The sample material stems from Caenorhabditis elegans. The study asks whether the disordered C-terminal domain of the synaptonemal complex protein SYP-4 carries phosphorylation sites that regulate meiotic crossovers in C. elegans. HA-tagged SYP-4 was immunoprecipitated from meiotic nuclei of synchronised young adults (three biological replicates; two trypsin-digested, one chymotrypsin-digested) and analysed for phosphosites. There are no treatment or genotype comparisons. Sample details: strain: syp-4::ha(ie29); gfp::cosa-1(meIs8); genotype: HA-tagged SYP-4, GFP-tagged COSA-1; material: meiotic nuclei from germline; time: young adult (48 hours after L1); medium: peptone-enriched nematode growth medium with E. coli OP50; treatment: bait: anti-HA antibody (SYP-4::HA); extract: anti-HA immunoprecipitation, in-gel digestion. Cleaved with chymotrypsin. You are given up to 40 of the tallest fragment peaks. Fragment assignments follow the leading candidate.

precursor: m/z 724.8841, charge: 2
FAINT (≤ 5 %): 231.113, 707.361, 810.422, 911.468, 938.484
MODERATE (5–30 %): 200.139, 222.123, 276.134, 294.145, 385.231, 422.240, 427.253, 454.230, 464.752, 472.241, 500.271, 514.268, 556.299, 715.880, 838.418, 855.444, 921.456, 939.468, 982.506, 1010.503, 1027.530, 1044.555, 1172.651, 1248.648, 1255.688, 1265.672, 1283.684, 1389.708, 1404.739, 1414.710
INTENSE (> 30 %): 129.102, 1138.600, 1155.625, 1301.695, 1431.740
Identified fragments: y2 = 294.145 | y3 = 422.240 | b3 = 427.253 | b4 = 556.299 | b7 = 855.444 | b9 = 1027.530 | b9^2+ = 514.268 | b10 = 1155.625 | b11 = 1283.684 | y2-H2O = 276.134 | b7-NH3 = 838.418 | b8-H2O = 938.484 | b8-NH3 = 939.468 | b9-NH3 = 1010.503 | b10-NH3 = 1138.600 | b11-H2O = 1265.672 | a11 = 1255.688 | prec-H2O^2+ = 715.880 | int. AK = 200.139
ID: RNRELGETAKQF
ID confidence: very strong
Modifications: none
Chemical formula: C61H101N21O20
Monoisotopic mass: 1447.7532 Da
Precursor error: +0.3 ppm
Matched intensity: 53%
Measured neutral mass: 1447.754 Da
Residues the ladder does not order: R1-R3, L5-E7, T8-A9